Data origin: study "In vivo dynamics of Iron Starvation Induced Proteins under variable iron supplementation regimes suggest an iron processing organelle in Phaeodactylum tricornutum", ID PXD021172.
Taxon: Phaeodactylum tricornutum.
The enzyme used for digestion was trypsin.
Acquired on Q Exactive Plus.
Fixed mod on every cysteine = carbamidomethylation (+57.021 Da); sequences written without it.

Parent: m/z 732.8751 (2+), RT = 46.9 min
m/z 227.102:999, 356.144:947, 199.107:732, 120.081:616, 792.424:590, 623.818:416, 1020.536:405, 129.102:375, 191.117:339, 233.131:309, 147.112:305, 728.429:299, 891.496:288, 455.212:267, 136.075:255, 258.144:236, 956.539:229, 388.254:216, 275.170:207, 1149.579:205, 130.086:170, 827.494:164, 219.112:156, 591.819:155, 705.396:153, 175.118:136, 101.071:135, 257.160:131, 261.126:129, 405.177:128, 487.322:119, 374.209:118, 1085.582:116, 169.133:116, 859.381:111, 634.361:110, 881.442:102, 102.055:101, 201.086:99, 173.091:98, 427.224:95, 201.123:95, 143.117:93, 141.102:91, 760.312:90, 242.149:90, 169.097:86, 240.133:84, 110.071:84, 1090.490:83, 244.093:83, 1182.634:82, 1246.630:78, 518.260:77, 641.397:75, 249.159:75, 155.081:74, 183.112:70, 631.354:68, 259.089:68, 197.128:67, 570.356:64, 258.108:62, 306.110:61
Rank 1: FAPEEVSAM(ox)VLQK
Match confidence: very high
Modified residues: oxidation on M9 | Elemental formula: C65H105N15O21S | Calculated mass: 1463.7330 Da | Precursor mass error: +1.8 ppm | Explained intensity: 63% | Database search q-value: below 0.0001 | Protein match: ER luminal binding protein (BiP, B7FUB7) | Position in protein: 142-154 | Taxon: Phaeodactylum tricornutum | Stretches of unproven order: F1-A2
Ion assignments: int. PEE (356.14), immonium F (120.08), y7 (792.42), y11 2+ (623.82), y9 (1020.54), y1-H2O (129.10), a2 (191.12), y1 (147.11), y7-CH4SO (728.43), y8 (891.50), int. PEEV (455.21), y2-NH3 (258.14), y9-CH4SO (956.54), y3 (388.25), y2 (275.17), y10 (1149.58), y1-NH3 (130.09), y8-CH4SO (827.49), b2 (219.11), y11-CH4SO 2+ (591.82), y6 (705.40), immonium Q (101.07), y2-H2O (257.16), int. VSAM(ox) (405.18), y4 (487.32), y10-CH4SO (1085.58), y5 (634.36), immonium E (102.06), y11-CH4SO (1182.63), y11 (1246.63), y6-CH4SO (641.40), y5-CH4SO (570.36), int. SAM(ox) (306.11)